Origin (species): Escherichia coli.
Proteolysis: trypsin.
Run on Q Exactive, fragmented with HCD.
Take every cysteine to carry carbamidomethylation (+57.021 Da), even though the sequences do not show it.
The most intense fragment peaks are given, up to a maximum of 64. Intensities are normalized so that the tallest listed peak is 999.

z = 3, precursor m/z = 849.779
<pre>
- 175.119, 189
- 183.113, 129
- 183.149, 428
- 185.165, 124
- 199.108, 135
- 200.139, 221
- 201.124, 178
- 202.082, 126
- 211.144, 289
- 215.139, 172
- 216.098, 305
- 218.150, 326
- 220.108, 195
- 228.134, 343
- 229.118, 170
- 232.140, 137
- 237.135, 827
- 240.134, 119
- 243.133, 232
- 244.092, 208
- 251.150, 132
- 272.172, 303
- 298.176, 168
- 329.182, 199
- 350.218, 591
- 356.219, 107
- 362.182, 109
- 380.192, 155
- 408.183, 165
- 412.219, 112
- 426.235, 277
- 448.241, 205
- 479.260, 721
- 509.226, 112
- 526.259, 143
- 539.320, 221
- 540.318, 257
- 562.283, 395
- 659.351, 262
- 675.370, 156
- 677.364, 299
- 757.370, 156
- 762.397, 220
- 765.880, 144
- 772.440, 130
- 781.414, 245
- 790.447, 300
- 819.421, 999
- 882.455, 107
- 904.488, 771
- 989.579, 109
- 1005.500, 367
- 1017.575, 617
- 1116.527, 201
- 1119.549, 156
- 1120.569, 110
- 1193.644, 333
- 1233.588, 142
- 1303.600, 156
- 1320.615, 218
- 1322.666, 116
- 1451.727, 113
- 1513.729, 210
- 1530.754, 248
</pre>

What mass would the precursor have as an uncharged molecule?
The m/z less the proton mass (1.00728), all multiplied by 3, is 2546.315 Da.

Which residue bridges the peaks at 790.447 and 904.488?
The interval measures 114.041 and matches asparagine (N), residue mass 114.043.

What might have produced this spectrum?
VHLEPTINLPLSNNWGSINTEAK (secure)

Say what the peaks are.
218.150	y2
448.241	y4
562.283	y5
675.370	y6
762.397	y7
819.421	y8
1005.500	y9
1119.549	y10
1233.588	y11
1320.615	y12
1530.754	y14
765.880	y14(2+)
237.135	b2
350.218	b3
479.260	b4
240.134	b4(2+)
677.364	b6
790.447	b7
904.488	b8
1017.575	b9
200.139	y2-18
201.124	y2-17
329.182	y3-18
1303.600	y12-17
1513.729	y14-17
757.370	y14-17(2+)
659.351	b6-18
772.440	b7-18
989.579	a9
183.149	int. LP-28
199.108	int. PT
202.082	int. SN
211.144	int. LP
215.139	int. TI
216.098	int. NT
228.134	int. IN
243.133	int. LE
251.150	int. HL
298.176	int. PLS
362.182	int. HLE-18
380.192	int. HLE
412.219	int. PLSN
426.235	int. PTIN
526.259	int. PLSNN
539.320	int. PTINL

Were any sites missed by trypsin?
No site was missed.